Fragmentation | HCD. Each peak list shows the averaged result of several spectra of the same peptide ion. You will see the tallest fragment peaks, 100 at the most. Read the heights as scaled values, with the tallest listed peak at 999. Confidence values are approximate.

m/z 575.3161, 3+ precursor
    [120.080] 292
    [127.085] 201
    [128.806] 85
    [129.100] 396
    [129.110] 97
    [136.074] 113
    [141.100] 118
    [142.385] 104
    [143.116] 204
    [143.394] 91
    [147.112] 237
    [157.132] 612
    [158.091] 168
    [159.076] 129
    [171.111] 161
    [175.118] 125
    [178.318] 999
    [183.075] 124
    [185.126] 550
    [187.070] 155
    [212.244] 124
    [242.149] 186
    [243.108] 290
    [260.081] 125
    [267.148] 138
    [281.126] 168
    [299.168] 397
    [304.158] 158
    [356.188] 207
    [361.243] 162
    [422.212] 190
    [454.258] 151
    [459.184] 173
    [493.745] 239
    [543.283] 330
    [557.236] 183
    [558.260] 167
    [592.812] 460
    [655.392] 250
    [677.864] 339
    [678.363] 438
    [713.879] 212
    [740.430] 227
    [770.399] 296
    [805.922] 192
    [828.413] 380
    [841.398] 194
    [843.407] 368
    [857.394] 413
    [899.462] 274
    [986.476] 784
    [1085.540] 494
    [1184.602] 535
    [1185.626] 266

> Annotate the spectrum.
147.112 = y1 +K, 361.243 = y3 +TL, 828.413 = y8, 899.462 = y9 +A, 986.476 = y10 +S, 493.745 = y10++, 1085.540 = y11 +V, 543.283 = y11++, 1184.602 = y12 +V, 592.812 = y12++, 677.864 = y14++ +GI, 770.399 = y16++ +NA, 805.922 = y17++ +A, 185.126 = b2 +LA, 299.168 = b3 +N, 129.100 = y1-H2O, 157.132 = a2, 143.116 = internal GI-CO, 159.076 = internal SA, 171.111 = internal GI, 187.070 = internal N[Deamidated]A, 242.149 = internal AGI, 243.108 = internal NAG, 356.188 = internal NAGI, 678.363 = y14++ M+1

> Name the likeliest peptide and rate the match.
LANAGIVVSAGHSN[Deamidated]ATLK (99%)

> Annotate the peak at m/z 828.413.
The signal at m/z 828.413 is annotated y8: the last 8 residues (GHSNATLK), charge 1+.

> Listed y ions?
y1, y3, y8, y9, y10, y11, y12, y14, y16 and y17.

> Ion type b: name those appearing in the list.
b2 and b3.